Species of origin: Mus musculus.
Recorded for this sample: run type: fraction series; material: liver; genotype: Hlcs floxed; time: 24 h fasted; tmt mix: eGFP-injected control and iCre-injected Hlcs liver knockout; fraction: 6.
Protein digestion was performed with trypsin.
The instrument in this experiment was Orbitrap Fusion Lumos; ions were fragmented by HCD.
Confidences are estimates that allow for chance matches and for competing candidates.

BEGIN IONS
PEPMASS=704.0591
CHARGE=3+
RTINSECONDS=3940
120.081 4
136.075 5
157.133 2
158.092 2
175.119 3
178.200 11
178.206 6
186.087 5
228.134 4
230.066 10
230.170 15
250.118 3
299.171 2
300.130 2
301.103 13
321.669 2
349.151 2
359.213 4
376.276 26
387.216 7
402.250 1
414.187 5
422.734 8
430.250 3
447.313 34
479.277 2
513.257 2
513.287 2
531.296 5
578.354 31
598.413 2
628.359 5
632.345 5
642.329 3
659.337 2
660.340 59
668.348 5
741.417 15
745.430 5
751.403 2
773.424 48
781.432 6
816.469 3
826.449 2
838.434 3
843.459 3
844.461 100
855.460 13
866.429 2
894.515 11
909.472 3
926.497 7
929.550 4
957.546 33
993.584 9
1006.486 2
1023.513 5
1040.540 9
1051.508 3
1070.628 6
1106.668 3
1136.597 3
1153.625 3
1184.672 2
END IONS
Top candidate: (tmt)-EATEIAILNANYMAK(tmt)
Estimated probability: 0.99
Modifications: a TMT 6/10/11-plex tag on the N-terminus and a TMT 6/10/11-plex tag on K15 | Formula: C88[13C]8H158N20[15N]2O28S | Theoretical neutral mass: 2109.1546 Da | Explained intensity: 79% | Bond coverage: 14 of 14 | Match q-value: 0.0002 | From protein: Glycine dehydrogenase (decarboxylating), mitochondrial (Gldc, Q91W43) | Residues: 833-847 | Species: Mus musculus | Residues whose order the peaks leave open: none
Marked peaks: 376.276 is y1 | 447.313 is y2 | 578.354 is y3 | 741.417 is y4 | 855.460 is y5 | 926.497 is y6 | 1040.540 is y7 | 1153.625 is y8 | 359.213 is b1 | 430.250 is b2 | 531.296 is b3 | 660.340 is b4 | 773.424 is b5 | 844.461 is b6 | 957.546 is b7 | 1070.628 is b8 | 1184.672 is b9 | 838.434 is y5-NH3 | 909.472 is y6-NH3 | 1023.513 is y7-NH3 | 1136.597 is y8-NH3 | 781.432 is y12-H2O++ | 513.287 is b3-H2O | 642.329 is b4-H2O | 826.449 is b6-H2O | 632.345 is a4 | 745.430 is a5 | 816.469 is a6 | 929.550 is a7 | 158.092 is int. NA-CO | 186.087 is int. NA | 228.134 is int. LN | 299.171 is int. LNA | 300.130 is int. NAN | 349.151 is int. ANY | 136.075 is Imm-Y | 230.170 is tag ion